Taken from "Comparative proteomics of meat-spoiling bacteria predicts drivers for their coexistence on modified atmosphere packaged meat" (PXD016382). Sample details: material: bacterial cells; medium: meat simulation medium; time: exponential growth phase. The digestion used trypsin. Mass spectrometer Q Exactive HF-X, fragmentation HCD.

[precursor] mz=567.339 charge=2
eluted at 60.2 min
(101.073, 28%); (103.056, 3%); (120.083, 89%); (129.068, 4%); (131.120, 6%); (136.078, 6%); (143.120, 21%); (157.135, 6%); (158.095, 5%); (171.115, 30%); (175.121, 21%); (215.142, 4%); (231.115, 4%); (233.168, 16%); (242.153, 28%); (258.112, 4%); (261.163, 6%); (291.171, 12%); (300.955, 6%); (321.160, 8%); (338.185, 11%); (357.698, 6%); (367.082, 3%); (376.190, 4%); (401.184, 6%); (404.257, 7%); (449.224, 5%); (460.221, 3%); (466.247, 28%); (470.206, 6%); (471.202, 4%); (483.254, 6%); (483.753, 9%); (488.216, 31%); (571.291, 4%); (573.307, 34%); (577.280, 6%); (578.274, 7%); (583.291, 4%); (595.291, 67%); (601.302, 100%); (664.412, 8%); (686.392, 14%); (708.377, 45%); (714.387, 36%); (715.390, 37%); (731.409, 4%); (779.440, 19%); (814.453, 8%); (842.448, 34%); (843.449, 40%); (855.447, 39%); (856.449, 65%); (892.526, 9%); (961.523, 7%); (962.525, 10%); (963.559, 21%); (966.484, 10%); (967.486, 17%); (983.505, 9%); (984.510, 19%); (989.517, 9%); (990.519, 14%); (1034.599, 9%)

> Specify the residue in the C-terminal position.
Lysine (K)

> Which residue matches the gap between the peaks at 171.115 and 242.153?
With a residue mass of 71.037, alanine (A) matches the gap of 71.038.

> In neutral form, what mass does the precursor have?
1132.663 Da, the result of (m/z minus 1.00728) times 2.

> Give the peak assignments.
291.171 y3, 404.257 y4, 664.412 y6, 779.440 y7, 892.526 y8, 963.559 y9, 1034.599 y10, 171.115 b2, 242.153 b3, 143.120 a2, 376.190 internal LDF, 120.083 F immonium

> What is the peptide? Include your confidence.
- VAALDFLLSGK (0.99)
Apparently also in the isolation window: RDESILQFIEQYR, charge 3, m/z 566.30; its peaks: 175.121 y1, 338.185 y2, 401.184 b3, 466.247 y3, 488.216 b4, 595.291 y4, 601.302 b5, 708.377 y5, 714.387 b6, 842.448 b7, 855.447 y6, 983.505 y7, 989.517 b8